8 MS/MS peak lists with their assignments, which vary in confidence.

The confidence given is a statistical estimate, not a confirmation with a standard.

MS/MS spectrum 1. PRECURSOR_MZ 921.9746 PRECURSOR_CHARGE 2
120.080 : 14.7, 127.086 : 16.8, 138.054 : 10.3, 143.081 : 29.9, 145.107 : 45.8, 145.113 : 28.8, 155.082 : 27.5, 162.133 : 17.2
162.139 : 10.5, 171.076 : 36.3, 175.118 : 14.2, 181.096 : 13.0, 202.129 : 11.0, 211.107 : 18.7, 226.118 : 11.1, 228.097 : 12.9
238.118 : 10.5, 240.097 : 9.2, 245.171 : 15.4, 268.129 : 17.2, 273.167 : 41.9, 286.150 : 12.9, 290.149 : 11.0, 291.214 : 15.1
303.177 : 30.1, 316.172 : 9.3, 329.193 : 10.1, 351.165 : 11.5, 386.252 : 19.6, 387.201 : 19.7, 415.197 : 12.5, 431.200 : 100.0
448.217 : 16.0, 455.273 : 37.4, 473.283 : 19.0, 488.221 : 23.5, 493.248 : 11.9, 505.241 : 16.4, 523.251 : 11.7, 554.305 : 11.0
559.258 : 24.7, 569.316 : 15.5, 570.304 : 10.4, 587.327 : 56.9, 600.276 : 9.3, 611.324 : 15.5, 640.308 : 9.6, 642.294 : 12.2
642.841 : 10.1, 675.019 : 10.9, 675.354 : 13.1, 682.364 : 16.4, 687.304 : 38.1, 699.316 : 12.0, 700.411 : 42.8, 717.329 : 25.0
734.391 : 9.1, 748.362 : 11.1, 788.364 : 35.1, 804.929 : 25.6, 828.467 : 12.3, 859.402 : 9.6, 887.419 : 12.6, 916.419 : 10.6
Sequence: [+144.1021]-QISNLQQSISD[-18.0106]AEQR 55% or [+144.1021]-QISNLQQSISDAE[-18.0106]QR 25%
These differ only in where the modification sits.
From protein: Keratin, type II cytoskeletal 1 (KRT1, P04264)
Location: 418-432
Organism: Homo sapiens
Ion assignments (top candidate): 175.118 (y1) | 245.171 (a1) | 273.167 (b1) | 286.150 (y2-NH3) | 303.177 (y2) | 386.252 (b2) | 455.273 (b3-H2O) | 473.283 (b3) | 569.316 (b4-H2O) | 570.304 (b4-NH3) | 587.327 (b4) | 600.276 (y5) | 687.304 (y6) | 700.411 (b5) | 828.467 (b6) | 887.419 (y8)

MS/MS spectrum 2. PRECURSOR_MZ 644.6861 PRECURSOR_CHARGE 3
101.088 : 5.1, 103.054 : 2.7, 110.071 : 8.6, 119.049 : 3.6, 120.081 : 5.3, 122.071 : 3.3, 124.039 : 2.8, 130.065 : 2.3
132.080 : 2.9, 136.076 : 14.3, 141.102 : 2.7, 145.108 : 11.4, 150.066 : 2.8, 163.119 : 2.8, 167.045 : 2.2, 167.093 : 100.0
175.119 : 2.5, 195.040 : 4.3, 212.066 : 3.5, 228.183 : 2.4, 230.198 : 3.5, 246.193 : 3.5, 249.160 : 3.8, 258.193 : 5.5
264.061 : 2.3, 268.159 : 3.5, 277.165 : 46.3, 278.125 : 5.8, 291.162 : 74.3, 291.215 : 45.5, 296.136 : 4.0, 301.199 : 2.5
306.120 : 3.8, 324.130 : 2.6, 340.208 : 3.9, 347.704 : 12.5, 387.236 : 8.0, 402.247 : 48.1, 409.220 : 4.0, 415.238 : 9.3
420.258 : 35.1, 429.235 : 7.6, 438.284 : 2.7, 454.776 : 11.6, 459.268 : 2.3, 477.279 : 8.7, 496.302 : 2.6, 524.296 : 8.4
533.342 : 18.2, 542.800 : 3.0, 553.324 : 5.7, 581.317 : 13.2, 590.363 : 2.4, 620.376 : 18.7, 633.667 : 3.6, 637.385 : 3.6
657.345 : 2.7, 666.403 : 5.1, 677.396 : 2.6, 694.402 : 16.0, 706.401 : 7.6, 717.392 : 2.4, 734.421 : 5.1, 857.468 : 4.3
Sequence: [+144.1021]-LEH[+57.0215]LYLNNNSIEK[+144.1021] 90%
Mods: an iTRAQ 4-plex tag on the N-terminus, carbamidomethylation on H3 and an iTRAQ 4-plex tag on K13
Chemical formula: C80[13C]6H138N22[15N]2O26
Precursor mass error: +0.4 ppm
From protein: Prolargin (PRELP, P51888)
Location: 313-325
Organism: Homo sapiens
Ion assignments: 110.071 (immonium H) | 136.076 (immonium Y) | 145.108 (intact tag) | 230.198 (a1) | 258.193 (b1) | 291.162 (b3++) | 291.215 (y1) | 296.136 (int. EH[+57.0215]-CO) | 306.120 (int. EH[+57.0215]-H2O) | 324.130 (int. EH[+57.0215]) | 347.704 (b4++) | 387.236 (b2) | 402.247 (y2-H2O) | 420.258 (y2) | 429.235 (b5++) | 533.342 (y3) | 542.800 (b7++) | 553.324 (a3) | 581.317 (b3) | 620.376 (y4) | 666.403 (a4) | 694.402 (b4) | 717.392 (y5-NH3) | 734.421 (y5) | 857.468 (b5)

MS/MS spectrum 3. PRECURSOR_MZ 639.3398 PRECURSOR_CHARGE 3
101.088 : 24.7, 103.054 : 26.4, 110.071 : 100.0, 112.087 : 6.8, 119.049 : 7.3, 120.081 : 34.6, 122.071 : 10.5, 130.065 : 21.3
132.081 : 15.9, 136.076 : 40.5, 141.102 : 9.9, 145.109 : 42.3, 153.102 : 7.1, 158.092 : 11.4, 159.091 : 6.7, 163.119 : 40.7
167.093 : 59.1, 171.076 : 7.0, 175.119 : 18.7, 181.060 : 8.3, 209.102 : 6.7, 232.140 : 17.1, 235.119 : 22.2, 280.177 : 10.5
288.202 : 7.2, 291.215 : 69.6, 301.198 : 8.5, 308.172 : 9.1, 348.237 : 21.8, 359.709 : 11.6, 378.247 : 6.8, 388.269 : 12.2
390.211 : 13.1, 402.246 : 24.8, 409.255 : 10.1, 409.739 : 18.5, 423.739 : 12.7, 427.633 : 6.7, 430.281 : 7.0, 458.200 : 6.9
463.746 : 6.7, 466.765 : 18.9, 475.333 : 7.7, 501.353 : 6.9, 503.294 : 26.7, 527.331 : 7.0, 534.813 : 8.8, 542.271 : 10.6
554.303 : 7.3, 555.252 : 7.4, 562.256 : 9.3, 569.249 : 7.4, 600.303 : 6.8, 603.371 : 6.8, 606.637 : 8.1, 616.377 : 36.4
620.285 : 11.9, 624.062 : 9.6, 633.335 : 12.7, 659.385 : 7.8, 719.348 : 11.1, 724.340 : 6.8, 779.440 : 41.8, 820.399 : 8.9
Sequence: [+144.1021]-GK[+144.1021]EGWIHTVC[+57.0215]IN[+0.9840]GR 70%
Ion assignments: 110.071 (immonium H) | 112.087 (immonium R-NH3) | 145.109 (intact tag) | 158.092 (y1-NH3) | 159.091 (immonium W) | 175.119 (y1) | 232.140 (y2) | 423.739 (b5++) | 603.371 (b3) | 620.285 (y5) | 633.335 (precursor-H2O+++) | 719.348 (y6) | 820.399 (y7)

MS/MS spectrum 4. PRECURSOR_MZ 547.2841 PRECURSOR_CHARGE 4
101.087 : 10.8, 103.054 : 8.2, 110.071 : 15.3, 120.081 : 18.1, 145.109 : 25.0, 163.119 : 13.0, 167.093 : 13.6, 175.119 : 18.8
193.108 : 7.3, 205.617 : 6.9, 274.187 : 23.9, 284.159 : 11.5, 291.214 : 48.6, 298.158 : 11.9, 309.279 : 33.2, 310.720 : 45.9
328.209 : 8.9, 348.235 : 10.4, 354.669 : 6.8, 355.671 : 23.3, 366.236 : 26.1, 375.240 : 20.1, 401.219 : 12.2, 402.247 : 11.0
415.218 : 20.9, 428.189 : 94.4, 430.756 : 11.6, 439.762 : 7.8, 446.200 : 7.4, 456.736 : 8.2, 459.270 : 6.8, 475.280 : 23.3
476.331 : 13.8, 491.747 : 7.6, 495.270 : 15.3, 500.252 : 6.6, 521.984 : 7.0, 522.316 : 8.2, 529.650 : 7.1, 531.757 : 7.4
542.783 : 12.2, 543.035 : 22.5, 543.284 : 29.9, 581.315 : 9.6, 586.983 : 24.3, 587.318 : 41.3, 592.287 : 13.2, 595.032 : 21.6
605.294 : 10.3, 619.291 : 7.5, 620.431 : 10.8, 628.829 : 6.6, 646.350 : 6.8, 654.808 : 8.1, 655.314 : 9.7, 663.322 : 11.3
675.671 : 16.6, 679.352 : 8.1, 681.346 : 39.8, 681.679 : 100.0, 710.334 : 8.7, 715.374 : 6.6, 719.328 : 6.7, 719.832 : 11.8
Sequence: [+144.1021]-AD[-18.0106]DK[+144.1021]ETC[+57.0215]FAEEGK[+144.1021]K[+144.1021] 35% or [+144.1021]-ADD[-18.0106]K[+144.1021]ETC[+57.0215]FAEEGK[+144.1021]K[+144.1021] 35% or [+144.1021]-ADDK[+144.1021]E[-18.0106]TC[+57.0215]FAEEGK[+144.1021]K[+144.1021] 20%
These differ only in where the modification sits.
From protein: Albumin (ALB, P02768)
Location: 585-598
Organism: Homo sapiens
Ion assignments (top candidate): 120.081 (immonium F) | 145.109 (intact tag) | 274.187 (y1-NH3) | 291.214 (y1) | 310.720 (y3++) | 366.236 (y4-H2O++) | 375.240 (y4++) | 402.247 (int. K[+144.1021]E) | 415.218 (b5++) | 428.189 (b3) | 430.756 (y5-H2O++) | 439.762 (y5++) | 456.736 (b6-H2O++) | 459.270 (int. EGK[+144.1021]) | 475.280 (y6++) | 542.783 (precursor-H2O++++) | 543.035 (precursor-H2O++++ M+1) | 543.284 (precursor-H2O++++ M+2) | 586.983 (y11+++) | 587.318 (y11+++ M+1) | 619.291 (b8++) | 620.431 (y3) | 628.829 (y8++) | 654.808 (b9++) | 655.314 (b9++ M+1) | 663.322 (int. K[+144.1021]ETC[+57.0215]) | 679.352 (y9++) | 719.328 (b10++)

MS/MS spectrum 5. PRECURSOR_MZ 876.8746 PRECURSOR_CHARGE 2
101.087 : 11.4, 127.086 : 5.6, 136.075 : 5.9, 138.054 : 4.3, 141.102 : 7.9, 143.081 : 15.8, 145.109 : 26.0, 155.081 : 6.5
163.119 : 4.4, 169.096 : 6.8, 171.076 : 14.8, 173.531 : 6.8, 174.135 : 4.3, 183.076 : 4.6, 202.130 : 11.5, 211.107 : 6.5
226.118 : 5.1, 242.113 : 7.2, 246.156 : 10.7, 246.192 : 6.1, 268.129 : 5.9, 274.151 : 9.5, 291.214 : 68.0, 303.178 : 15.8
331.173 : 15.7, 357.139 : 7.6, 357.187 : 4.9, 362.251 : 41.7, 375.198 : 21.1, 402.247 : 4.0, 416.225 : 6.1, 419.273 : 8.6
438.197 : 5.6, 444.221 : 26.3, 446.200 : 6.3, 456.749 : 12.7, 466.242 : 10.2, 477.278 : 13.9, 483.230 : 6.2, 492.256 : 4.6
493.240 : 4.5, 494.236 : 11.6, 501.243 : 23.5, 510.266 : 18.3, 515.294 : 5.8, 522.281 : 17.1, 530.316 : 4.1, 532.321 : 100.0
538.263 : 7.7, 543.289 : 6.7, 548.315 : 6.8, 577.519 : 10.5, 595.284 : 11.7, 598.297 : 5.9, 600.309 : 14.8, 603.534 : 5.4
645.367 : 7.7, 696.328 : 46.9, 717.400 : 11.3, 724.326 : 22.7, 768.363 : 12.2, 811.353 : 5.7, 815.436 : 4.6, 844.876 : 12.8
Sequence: [+144.1021]-ETYGEM[+15.9949]ADC[+71.0371]C[+57.0215]AK[+144.1021] 90%
Mods: an iTRAQ 4-plex tag on the N-terminus, oxidation on M6, propionamide on C9, carbamidomethylation on C10 and an iTRAQ 4-plex tag on K12
Chemical formula: C65[13C]6H113N17[15N]2O26S3
Precursor mass error: -3.5 ppm
From protein: Albumin (ALB, P02768)
Location: 106-117
Organism: Homo sapiens
Ion assignments: 136.075 (immonium Y) | 145.109 (intact tag) | 246.156 (a1) | 274.151 (b1) | 291.214 (y1) | 357.187 (b2-H2O) | 362.251 (y2) | 375.198 (b2) | 510.266 (a3) | 522.281 (y3) | 538.263 (b3) | 595.284 (b4) | 696.328 (y4) | 724.326 (b5) | 811.353 (y5) | 844.876 (precursor-CH4SO++)

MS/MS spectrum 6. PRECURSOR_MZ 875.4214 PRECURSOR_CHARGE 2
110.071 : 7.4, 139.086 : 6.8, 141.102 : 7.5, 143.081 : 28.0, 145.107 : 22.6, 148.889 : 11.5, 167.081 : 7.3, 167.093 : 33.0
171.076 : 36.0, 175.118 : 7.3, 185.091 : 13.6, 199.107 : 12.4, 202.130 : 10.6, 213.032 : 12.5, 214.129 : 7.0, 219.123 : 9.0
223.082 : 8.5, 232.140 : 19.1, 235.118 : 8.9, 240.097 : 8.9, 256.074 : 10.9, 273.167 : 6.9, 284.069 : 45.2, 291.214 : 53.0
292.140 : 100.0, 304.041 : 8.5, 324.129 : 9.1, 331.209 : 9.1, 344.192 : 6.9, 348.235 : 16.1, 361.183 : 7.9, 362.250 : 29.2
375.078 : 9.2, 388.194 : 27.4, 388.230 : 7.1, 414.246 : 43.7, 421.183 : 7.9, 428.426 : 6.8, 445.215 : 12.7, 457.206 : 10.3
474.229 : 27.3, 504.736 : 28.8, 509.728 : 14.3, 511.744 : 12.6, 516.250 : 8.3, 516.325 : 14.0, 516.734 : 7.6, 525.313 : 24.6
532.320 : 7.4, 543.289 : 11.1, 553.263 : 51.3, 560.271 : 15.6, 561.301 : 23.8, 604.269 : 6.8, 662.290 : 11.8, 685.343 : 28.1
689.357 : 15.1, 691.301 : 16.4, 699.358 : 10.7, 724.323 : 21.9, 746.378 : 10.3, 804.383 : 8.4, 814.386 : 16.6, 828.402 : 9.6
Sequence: [+144.1021]-SVTEQGAELSNEE[+57.0215]R 70% or [+144.1021]-SVTEQGAELSNE[+57.0215]ER 5%
These differ only in where the modification sits.
Ion assignments (top candidate): 145.107 (intact tag) | 175.118 (y1) | 232.140 (b1) | 331.209 (b2) | 361.183 (y2) | 414.246 (b3-H2O) | 543.289 (b4-H2O) | 561.301 (b4) | 604.269 (y4) | 689.357 (b5) | 691.301 (y5) | 746.378 (b6) | 804.383 (y6)

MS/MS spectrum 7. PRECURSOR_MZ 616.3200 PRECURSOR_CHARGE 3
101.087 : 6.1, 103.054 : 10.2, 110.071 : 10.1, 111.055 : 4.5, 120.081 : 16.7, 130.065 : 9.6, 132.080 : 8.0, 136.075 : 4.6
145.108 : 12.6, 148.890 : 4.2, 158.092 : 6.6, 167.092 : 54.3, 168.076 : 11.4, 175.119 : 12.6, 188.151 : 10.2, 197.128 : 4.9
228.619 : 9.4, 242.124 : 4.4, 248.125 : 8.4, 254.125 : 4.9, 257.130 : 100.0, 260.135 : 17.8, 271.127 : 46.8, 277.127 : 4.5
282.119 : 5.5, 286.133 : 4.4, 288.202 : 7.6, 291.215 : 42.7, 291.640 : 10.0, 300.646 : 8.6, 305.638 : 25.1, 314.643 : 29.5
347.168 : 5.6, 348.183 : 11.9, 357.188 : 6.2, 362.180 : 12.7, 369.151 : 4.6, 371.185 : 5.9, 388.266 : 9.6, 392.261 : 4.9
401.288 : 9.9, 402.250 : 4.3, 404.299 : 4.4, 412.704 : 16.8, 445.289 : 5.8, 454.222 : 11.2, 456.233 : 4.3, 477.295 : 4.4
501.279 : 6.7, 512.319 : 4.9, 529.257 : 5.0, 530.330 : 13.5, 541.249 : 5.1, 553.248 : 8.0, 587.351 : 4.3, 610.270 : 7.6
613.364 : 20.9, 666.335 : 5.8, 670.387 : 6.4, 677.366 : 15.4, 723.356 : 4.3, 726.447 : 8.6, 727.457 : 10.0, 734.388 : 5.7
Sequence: [+144.1021]-DSH[+57.0215]SLTTNIM[+15.9949]EILR 90%
Mods: an iTRAQ 4-plex tag on the N-terminus, carbamidomethylation on H3 and oxidation on M10
Chemical formula: C74[13C]3H131N22[15N]O27S
Precursor mass error: +0.3 ppm
From protein: Fibrinogen alpha chain (FGA, P02671)
Location: 101-114
Organism: Homo sapiens
Ion assignments: 110.071 (immonium H) | 145.108 (intact tag) | 158.092 (y1-NH3) | 175.119 (y1) | 260.135 (b1) | 271.127 (b3++) | 288.202 (y2) | 305.638 (b4-H2O++) | 314.643 (b4++) | 347.168 (b2) | 362.180 (b5-H2O++) | 369.151 (int. SH[+57.0215]S) | 371.185 (b5++) | 401.288 (y3) | 412.704 (b6-H2O++) | 512.319 (y4-H2O) | 529.257 (b8++) | 530.330 (y4) | 541.249 (b3) | 610.270 (b4-H2O) | 613.364 (y5-CH4SO) | 677.366 (y5) | 723.356 (b5-H2O) | 726.447 (y6-CH4SO)

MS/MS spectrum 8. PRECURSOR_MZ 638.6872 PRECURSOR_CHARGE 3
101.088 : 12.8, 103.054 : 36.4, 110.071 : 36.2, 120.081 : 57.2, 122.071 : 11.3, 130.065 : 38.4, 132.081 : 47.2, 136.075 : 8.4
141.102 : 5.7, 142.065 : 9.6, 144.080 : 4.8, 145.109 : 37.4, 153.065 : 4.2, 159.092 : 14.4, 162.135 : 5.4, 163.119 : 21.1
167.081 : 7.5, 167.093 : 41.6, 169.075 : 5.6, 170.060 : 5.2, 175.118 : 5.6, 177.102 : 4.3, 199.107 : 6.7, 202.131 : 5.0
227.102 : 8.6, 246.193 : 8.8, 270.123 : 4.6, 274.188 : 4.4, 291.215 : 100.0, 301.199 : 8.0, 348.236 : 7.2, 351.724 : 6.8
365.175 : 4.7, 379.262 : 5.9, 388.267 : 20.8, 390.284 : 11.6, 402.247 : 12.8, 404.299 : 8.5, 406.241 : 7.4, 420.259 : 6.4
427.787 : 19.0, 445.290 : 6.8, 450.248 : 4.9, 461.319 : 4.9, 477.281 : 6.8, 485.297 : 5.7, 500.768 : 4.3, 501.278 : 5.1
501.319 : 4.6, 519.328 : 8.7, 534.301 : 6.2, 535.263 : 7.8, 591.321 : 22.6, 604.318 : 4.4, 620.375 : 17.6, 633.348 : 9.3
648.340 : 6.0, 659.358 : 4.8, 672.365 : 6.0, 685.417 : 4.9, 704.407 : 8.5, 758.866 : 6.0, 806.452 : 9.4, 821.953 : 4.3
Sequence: [+144.1021]-QWLLQTH[+57.0215]WTLDK[+144.1021] 90%
Mods: an iTRAQ 4-plex tag on the N-terminus, carbamidomethylation on H7 and an iTRAQ 4-plex tag on K12
Chemical formula: C84[13C]6H136N22[15N]2O22
Precursor mass error: -0.3 ppm
From protein: Fermitin family homolog 3 (FERMT3, Q86UX7)
Location: 71-82
Organism: Homo sapiens
Ion assignments: 110.071 (immonium H) | 145.109 (intact tag) | 159.092 (immonium W) | 274.188 (y1-NH3) | 291.215 (y1) | 406.241 (y2) | 500.768 (y6++) | 501.319 (y3-H2O) | 519.328 (y3) | 620.375 (y4) | 685.417 (b4) | 806.452 (y5)

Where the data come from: Species sampled: Homo sapiens. Sample conditions: material: brain vessel tissue; groups in itraq mix: control and three intracranial aneurysm subgroups (pooled). Protease for the digest: trypsin. Instrument used: LTQ Orbitrap. Fragmentation used: HCD.